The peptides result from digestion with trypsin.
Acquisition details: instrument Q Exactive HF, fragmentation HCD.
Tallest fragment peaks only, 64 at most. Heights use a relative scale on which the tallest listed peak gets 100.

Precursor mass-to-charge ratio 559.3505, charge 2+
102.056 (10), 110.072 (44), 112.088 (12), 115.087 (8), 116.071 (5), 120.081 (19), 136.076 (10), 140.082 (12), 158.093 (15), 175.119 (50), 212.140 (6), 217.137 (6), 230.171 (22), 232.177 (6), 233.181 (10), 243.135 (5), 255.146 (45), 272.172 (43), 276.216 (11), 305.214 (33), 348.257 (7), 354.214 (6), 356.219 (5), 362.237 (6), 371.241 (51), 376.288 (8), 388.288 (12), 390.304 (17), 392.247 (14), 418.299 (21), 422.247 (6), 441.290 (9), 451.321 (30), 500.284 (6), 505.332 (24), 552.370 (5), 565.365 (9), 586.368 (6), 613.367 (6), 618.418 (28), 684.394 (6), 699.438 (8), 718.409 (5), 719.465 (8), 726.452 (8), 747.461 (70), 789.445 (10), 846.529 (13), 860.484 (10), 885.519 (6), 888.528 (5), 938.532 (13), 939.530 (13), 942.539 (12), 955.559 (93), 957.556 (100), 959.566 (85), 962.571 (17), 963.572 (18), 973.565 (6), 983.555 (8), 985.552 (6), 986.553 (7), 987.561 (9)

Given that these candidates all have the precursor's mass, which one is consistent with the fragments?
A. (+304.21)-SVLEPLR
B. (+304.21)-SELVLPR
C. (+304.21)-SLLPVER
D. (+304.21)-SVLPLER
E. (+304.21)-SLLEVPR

(+304.21)-SLLEVPR, labeled E. The b and y ions that match come to 3 for A, 5 for B, 7 for C, 3 for D and 11 for E.

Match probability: 99%
Interpreted peaks: y1 175.119 | y2 272.172 | y3 371.241 | y4 500.284 | y5 613.367 | y6 726.452 | b1 392.247 | b2 505.332 | b3 618.418 | b4 747.461 | b5 846.529 | y1-NH3 158.093 | y2-NH3 255.146 | y3-NH3 354.214 | a4 719.465 | int(LLE) 356.219 | E immonium 102.056 | R-NH3 immonium 112.088 | whole tag 305.214